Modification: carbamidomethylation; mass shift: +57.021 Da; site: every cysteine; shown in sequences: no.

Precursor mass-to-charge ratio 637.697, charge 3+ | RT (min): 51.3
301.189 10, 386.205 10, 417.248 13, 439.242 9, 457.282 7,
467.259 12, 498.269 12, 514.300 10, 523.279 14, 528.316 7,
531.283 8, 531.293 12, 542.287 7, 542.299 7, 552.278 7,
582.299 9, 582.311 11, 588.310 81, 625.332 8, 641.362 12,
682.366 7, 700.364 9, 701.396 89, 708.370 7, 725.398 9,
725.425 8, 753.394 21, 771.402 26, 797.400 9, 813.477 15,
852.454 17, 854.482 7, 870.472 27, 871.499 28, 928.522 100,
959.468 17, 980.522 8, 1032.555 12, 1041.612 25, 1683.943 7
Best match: GTAVGVASGAVIGGILGNNVGK
Certainty: probable
Modifications: none
Molecular formula: C82H143N25O27
Calculated mass: 1910.0585 Da
Backbone bonds with an ion: 10 of 21
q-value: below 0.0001
Organism: Chryseobacterium nematophagum
Measured neutral mass: 1910.069 Da
Residues the ladder does not order: G1-G5, V6-G9, G14-I15, N19-K22
Fragment assignments:
y4: 417.248
y5: 531.293
y6: 588.310
y7: 701.396
y9: 871.499
y10: 928.522
y11: 1041.612
b5: 386.205
b9: 700.364
b10: 771.402
b11: 870.472
y9-17: 854.482
b6-18: 467.259
b8-18: 625.332
b10-18: 753.394
b11-18: 852.454

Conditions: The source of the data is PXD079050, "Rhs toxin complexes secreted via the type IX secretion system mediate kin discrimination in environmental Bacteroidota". In terms of species, the sample is from Chryseobacterium nematophagum. Recorded for this sample: material: culture supernatant (secreted proteins); time: overnight culture; extract: TCA precipitation. The peptides come from proteins digested with trypsin. Measured on timsTOF HT.